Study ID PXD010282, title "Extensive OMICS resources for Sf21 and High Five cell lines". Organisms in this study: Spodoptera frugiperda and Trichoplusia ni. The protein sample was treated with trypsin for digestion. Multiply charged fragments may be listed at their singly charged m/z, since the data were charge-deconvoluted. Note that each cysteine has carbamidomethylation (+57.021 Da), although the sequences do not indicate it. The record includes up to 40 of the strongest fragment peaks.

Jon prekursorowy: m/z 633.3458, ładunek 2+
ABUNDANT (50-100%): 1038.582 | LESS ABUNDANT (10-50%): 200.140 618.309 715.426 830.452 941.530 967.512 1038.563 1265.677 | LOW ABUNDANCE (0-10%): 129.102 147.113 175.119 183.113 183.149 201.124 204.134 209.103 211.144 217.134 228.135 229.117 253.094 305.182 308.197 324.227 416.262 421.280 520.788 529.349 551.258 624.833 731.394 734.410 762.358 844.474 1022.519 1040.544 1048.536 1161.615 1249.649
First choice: NLAHDWLQLR (confidence 90%)
Modified residues: none; Chemical formula: C57H88N18O15; Precursor error: +7.4 ppm; Cleavages seen: 7 of 9; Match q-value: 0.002; Source protein: WD repeat-containing protein 74-like (LOC113507915, A0A7E5X0H2); Protein's organism: Trichoplusia ni; Order taken from the database: N1-L2, Q8-L9
Peaks accounted for: 175.12 [y1], 200.14 [a2], 228.14 [b2], 416.26 [y3], 529.35 [y4], 551.26 [b5], 624.83 [prec-17(2+)], 715.43 [y5], 830.45 [y6], 967.51 [y7], 1265.68 [prec]